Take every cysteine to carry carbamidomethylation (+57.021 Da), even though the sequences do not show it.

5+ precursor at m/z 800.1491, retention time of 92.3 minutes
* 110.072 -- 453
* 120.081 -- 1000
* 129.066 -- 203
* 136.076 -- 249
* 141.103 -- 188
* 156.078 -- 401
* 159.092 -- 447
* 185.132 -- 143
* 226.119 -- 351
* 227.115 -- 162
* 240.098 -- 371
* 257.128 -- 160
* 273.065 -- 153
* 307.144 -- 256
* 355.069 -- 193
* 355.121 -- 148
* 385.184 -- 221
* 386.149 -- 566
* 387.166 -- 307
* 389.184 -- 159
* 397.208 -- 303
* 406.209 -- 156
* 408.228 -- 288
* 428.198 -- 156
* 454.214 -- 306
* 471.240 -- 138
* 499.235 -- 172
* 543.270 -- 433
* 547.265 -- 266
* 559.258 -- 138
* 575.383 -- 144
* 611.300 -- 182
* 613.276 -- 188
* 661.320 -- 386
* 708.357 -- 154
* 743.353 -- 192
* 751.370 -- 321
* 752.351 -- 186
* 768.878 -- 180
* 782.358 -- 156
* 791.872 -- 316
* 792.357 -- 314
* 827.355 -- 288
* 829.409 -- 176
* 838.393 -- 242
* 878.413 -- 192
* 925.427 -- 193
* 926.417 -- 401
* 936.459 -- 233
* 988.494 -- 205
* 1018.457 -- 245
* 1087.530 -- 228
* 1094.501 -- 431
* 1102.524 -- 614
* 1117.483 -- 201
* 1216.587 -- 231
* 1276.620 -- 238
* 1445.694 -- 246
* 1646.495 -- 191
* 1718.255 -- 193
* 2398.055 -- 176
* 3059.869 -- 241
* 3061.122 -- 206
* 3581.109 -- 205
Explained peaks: no ion series assigned
Top hit: none found
Precursor neutral mass: 3995.709 Da

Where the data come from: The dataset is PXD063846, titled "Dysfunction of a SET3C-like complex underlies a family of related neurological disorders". The biological source of the sample is Mus musculus. Sample conditions: strain: Flp-In T-REx 293; material: cells; genotype: TBLR1 knockout; treatment: bait: wild-type TBLR1-mCherry. The enzyme used for digestion was trypsin. Fragmentation technique: HCD.